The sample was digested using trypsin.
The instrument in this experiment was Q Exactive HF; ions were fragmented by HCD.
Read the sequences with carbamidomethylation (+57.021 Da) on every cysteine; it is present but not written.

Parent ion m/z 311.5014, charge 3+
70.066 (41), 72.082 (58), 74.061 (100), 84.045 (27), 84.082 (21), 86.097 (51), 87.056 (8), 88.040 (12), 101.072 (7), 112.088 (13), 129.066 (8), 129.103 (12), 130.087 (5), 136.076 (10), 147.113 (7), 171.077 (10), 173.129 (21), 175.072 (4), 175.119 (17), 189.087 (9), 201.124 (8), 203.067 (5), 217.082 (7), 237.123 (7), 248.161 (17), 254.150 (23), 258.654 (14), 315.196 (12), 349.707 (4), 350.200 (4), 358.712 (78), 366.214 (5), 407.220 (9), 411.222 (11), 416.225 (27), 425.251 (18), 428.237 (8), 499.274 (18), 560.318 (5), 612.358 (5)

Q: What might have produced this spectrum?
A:
- TDSLANRR, 99%

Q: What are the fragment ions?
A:
- y1, 175.119
- y4 2+, 258.654
- y5 2+, 315.196
- y6 2+, 358.712
- y7 2+, 416.225
- b2, 217.082
- y3-NH3, 428.237
- y4-NH3, 499.274
- y5-NH3, 612.358
- y6-H2O 2+, 349.707
- y6-NH3 2+, 350.200
- y7-H2O 2+, 407.220
- a1, 74.061
- a2, 189.087
- SL-CO internal, 173.129
- DS-CO internal, 175.072
- SL internal, 201.124
- DS internal, 203.067
- L/I immonium, 86.097
- N immonium, 87.056
- D immonium, 88.040
- R-NH3 immonium, 112.088

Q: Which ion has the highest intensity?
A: At m/z 74.061: a1, corresponding to the first residue (T), charge 1+, minus CO.

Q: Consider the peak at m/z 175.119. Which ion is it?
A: Assignment for m/z 175.119: y1, i.e. the last residue (R), charge 1+.